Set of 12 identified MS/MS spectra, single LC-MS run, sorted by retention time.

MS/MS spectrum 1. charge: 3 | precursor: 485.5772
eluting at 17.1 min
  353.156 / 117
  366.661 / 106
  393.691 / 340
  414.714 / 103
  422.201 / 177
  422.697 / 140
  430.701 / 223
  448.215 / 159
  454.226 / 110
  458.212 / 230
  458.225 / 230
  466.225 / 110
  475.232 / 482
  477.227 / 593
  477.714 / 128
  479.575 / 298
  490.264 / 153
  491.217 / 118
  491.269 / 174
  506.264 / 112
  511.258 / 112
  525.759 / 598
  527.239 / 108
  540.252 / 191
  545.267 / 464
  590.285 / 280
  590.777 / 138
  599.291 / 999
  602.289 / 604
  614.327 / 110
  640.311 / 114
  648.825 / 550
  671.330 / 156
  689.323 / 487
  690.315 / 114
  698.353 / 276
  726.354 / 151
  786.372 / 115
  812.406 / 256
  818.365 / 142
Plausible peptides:
1. GTVFTHNAHSNAAK (99%)
Backbone bonds with an ion: 7 of 13
Annotated peaks: 490.264: y5 | 698.353: y7 | 812.406: y8 | 475.232: y9^2 | 525.759: y10^2 | 599.291: y11^2 | 648.825: y12^2 | 506.264: b5 | 466.225: y9-H2O^2 | 590.285: y11-H2O^2 | 590.777: y11-NH3^2 | 640.311: y12-NH3^2 | 479.575: precursor-H2O^3 | 353.156: internal THN

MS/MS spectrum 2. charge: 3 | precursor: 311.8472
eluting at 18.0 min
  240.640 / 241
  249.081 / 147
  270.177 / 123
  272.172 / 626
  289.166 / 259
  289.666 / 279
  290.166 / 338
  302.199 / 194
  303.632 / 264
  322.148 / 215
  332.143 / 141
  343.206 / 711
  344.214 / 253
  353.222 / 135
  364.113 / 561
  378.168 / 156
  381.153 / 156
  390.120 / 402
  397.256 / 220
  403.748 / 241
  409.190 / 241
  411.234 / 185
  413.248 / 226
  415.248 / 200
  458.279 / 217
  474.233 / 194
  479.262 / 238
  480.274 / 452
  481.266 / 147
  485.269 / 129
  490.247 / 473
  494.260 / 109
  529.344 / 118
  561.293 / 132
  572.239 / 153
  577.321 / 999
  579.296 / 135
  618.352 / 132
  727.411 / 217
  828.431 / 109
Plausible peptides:
1. DLKPHAPR (98%)
Backbone bonds with an ion: 4 of 7
Annotated peaks: 272.172: y2 | 343.206: y3 | 480.274: y4 | 240.640: y4^2 | 577.321: y5 | 289.166: y5^2

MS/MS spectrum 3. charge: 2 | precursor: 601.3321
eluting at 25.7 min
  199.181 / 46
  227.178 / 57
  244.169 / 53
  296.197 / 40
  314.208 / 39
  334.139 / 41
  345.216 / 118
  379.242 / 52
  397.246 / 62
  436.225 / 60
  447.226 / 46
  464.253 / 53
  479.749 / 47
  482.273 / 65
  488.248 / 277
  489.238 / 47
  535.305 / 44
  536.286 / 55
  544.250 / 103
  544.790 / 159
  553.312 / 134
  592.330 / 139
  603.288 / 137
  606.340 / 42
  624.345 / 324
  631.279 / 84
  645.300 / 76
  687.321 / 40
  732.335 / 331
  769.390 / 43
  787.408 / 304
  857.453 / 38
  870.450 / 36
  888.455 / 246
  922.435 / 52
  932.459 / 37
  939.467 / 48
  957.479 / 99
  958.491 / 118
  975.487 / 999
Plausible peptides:
1. LISTYAAHTPK (99%)
Backbone bonds with an ion: 9 of 10
Annotated peaks: 244.169: y2 | 345.216: y3 | 482.273: y4 | 553.312: y5 | 624.345: y6 | 787.408: y7 | 888.455: y8 | 975.487: y9 | 488.248: y9^2 | 544.790: y10^2 | 227.178: b2 | 314.208: b3 | 857.453: b8 | 958.491: b9 | 479.749: b9^2 | 464.253: y4-H2O | 535.305: y5-H2O | 536.286: y5-NH3 | 606.340: y6-H2O | 769.390: y7-H2O | 870.450: y8-H2O | 436.225: y8-NH3^2 | 957.479: y9-H2O | 296.197: b3-H2O | 397.246: b4-H2O | 199.181: a2 | 592.330: precursor-H2O^2

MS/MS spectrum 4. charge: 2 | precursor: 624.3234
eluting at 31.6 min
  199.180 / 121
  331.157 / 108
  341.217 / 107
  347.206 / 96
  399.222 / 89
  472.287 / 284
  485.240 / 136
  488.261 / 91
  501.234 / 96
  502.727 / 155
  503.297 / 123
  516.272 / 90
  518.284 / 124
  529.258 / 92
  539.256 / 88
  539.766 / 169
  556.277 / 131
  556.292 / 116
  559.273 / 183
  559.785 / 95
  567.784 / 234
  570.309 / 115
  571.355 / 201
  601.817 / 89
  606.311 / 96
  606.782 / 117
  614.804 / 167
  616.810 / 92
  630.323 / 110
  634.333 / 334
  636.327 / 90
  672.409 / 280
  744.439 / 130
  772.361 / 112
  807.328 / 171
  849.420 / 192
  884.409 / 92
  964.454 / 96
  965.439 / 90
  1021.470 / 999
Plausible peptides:
1. IIGDNTMGVTAR (99%)
Backbone bonds with an ion: 7 of 11
Annotated peaks: 347.206: y3 | 503.297: y5 | 634.333: y6 | 849.420: y8 | 964.454: y9 | 1021.470: y10 | 567.784: y11^2 | 399.222: b4 | 502.727: y10-NH3^2 | 559.273: y11-NH3^2 | 884.409: b9-NH3 | 199.180: a2

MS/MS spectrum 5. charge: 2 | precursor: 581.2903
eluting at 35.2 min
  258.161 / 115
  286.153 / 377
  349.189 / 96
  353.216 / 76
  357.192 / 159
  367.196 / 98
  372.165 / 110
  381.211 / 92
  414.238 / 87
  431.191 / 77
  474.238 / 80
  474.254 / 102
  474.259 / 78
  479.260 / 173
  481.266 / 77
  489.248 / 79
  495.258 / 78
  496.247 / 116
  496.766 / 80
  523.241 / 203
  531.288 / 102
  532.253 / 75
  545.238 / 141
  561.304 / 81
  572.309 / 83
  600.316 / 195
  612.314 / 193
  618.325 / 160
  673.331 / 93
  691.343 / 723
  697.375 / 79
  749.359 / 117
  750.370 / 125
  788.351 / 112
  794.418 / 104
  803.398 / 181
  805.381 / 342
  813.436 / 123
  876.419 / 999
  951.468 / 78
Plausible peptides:
1. VWANPDFANK (90%)
Backbone bonds with an ion: 4 of 9
Annotated peaks: 479.260: y4 | 691.343: y6 | 805.381: y7 | 876.419: y8 | 286.153: b2 | 357.192: b3 | 673.331: y6-H2O | 788.351: y7-NH3 | 523.241: y9-NH3^2 | 258.161: a2 | 372.165: internal WAN | 431.191: internal PDFA

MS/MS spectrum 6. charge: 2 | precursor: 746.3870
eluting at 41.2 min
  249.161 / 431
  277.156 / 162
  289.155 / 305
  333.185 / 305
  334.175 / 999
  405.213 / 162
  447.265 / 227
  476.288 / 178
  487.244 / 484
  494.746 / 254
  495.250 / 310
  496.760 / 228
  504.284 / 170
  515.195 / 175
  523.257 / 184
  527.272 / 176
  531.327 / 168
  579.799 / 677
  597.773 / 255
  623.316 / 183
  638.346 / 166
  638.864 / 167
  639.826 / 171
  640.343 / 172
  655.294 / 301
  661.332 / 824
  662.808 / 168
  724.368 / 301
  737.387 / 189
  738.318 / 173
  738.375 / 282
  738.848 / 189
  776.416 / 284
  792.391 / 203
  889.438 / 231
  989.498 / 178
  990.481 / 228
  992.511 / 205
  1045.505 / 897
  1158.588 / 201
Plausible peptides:
1. AVYIGPDNMVVTGR (99%)
Backbone bonds with an ion: 7 of 13
Annotated peaks: 333.185: y3 | 531.327: y5 | 776.416: y7 | 494.746: y9^2 | 1045.505: y10 | 523.257: y10^2 | 1158.588: y11 | 579.799: y11^2 | 661.332: y12^2 | 334.175: b3 | 447.265: b4 | 504.284: b5 | 476.288: a5 | 737.387: precursor-H2O^2 | 249.161: internal YI-CO | 277.156: internal YI | 495.250: y9^2 isotope

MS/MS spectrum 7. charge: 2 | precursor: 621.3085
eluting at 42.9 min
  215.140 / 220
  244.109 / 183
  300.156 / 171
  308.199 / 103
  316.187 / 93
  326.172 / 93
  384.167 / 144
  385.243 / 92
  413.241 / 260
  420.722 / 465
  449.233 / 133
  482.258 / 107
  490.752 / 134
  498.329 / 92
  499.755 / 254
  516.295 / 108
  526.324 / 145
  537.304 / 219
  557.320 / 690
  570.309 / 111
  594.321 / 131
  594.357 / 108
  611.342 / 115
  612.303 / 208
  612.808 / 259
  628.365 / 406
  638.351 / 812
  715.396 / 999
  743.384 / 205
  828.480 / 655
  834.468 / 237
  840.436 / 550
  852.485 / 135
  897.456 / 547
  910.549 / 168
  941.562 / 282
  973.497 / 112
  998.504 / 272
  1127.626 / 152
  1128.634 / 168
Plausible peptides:
1. GWTGPGEPWVR (99%)
Backbone bonds with an ion: 5 of 10
Annotated peaks: 557.320: y4 | 743.384: y6 | 840.436: y7 | 420.722: y7^2 | 897.456: y8 | 449.233: y8^2 | 998.504: y9 | 499.755: y9^2 | 244.109: b2 | 490.752: y9-H2O^2 | 384.167: b4-H2O | 612.303: precursor-H2O^2 | 612.808: precursor-H2O^2 isotope
Probably mixed in: IGELISPAEIAK/2 at m/z 620.86, with 300.156: b3 | 413.241: b4 | 526.324: b5 | 628.365: y6 | 715.396: y7 | 828.480: y8 | 941.562: y9 | 1127.626: y11

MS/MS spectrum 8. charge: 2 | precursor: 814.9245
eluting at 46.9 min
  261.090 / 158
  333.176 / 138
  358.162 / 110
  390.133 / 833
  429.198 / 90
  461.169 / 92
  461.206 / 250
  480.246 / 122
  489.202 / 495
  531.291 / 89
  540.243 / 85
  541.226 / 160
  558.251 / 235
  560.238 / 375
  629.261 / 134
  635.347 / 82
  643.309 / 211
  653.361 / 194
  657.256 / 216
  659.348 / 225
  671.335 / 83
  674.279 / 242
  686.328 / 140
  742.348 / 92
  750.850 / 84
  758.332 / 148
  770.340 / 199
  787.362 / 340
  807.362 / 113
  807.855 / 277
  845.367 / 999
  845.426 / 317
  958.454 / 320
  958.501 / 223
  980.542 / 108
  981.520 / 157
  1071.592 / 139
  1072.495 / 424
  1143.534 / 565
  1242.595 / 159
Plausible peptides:
1. TADGNVLLWQADVAR (90%)
Backbone bonds with an ion: 5 of 14
Annotated peaks: 531.291: y5 | 659.348: y6 | 845.426: y7 | 958.501: y8 | 1071.592: y9 | 558.251: b6 | 671.335: b7 | 540.243: b6-H2O | 541.226: b6-NH3

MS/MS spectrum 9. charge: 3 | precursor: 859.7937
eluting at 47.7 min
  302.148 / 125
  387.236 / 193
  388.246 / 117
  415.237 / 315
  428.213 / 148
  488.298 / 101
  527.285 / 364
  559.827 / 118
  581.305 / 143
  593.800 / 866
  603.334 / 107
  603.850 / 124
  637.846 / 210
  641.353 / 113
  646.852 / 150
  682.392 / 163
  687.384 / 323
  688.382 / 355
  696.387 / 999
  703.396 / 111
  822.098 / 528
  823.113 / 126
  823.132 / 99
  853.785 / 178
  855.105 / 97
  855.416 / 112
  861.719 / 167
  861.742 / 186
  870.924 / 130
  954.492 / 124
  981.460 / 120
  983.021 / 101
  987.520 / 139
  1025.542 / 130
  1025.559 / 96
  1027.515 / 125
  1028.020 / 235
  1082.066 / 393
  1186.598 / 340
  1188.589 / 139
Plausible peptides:
1. LPGFPIVLHGSSSVPQEEVETINK (90%)
Backbone bonds with an ion: 9 of 23
Annotated peaks: 703.396: y6 | 1186.598: y10 | 593.800: y10^2 | 870.924: y16^2 | 1082.066: y20^2 | 822.098: y23^3 | 415.237: b4 | 559.827: b11^2 | 603.334: b12^2 | 646.852: b13^2 | 696.387: b14^2 | 987.520: b19^2 | 637.846: b13-H2O^2 | 687.384: b14-H2O^2 | 387.236: a4 | 853.785: precursor-H2O^3 | 302.148: internal PGF

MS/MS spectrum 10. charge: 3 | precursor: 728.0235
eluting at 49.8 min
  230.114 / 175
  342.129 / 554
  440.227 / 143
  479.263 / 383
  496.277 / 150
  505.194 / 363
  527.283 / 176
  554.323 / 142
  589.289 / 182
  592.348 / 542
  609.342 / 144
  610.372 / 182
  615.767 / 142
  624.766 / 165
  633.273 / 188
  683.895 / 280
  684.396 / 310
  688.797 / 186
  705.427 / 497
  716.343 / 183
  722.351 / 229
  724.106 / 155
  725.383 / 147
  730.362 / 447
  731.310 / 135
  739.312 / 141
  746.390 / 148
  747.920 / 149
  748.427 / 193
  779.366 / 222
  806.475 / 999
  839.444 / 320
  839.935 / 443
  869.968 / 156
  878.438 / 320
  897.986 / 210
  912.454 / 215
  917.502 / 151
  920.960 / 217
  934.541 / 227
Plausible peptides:
1. DPEYWKDENAQTIINAFK (90%)
Backbone bonds with an ion: 8 of 17
Annotated peaks: 479.263: y4 | 592.348: y5 | 705.427: y6 | 806.475: y7 | 934.541: y8 | 746.390: y13^2 | 839.444: y14^2 | 920.960: y15^2 | 342.129: b3 | 505.194: b4 | 624.766: b10^2 | 688.797: b11^2 | 739.312: b12^2 | 917.502: y8-NH3 | 912.454: y15-NH3^2 | 615.767: b10-H2O^2 | 722.351: precursor-NH3^3 | 230.114: internal QT

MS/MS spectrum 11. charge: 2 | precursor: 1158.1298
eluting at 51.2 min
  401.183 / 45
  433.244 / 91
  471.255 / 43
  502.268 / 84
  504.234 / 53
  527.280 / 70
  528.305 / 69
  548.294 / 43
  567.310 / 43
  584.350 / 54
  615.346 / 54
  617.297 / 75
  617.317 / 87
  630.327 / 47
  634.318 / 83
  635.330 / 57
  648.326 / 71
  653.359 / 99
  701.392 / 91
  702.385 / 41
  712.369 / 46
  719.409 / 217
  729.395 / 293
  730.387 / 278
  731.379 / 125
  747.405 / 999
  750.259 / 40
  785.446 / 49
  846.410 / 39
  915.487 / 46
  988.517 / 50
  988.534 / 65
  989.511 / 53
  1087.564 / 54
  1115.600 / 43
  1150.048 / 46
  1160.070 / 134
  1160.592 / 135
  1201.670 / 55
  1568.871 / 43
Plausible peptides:
1. LYGVNSIPATVLVDQEGTIVAR (90%)
Backbone bonds with an ion: 7 of 21
Annotated peaks: 988.517: y9 | 1087.564: y10 | 1568.871: y15 | 433.244: b4 | 634.318: b6 | 747.405: b7 | 915.487: b9 | 1115.600: b11 | 617.297: b6-NH3 | 729.395: b7-H2O | 730.387: b7-NH3 | 719.409: a7

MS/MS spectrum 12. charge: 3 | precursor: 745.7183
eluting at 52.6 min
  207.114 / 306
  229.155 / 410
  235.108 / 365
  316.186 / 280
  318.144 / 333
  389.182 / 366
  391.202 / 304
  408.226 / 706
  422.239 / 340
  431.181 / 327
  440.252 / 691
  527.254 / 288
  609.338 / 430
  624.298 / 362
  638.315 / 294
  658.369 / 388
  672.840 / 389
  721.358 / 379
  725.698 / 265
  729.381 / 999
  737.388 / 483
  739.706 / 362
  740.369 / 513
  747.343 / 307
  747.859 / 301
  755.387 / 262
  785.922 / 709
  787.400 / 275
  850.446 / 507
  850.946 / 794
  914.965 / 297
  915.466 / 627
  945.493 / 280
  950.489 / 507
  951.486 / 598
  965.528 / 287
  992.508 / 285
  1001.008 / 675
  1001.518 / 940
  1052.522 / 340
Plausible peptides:
1. YATAEELLAQEATWHIFNK (90%)
Backbone bonds with an ion: 10 of 18
Annotated peaks: 408.226: y3 | 658.369: y5 | 945.493: y7 | 672.840: y11^2 | 729.381: y12^2 | 785.922: y13^2 | 850.446: y14^2 | 914.965: y15^2 | 950.489: y16^2 | 1001.008: y17^2 | 235.108: b2 | 391.202: y3-NH3 | 318.144: b3-H2O | 389.182: b4-H2O | 207.114: a2 | 739.706: precursor-H2O^3 | 431.181: internal TAEE | 850.946: y14^2 isotope | 915.466: y15^2 isotope | 1001.518: y17^2 isotope

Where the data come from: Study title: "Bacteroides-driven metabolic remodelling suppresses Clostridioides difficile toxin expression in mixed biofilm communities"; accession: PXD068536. The specimen is from Phocaeicola dorei CL02T00C15. The study asks how Bacteroides species change Clostridioides difficile toxin expression in mixed biofilms. Proteomics compares Phocaeicola (Bacteroides) dorei biofilms grown alone with biofilms co-cultured with C. difficile, three biological replicates each. Sample details: strain: CL02T00C15; medium: SAB+ broth. Digestion enzyme: trypsin. Tandem mass spectra were obtained on timsTOF Pro.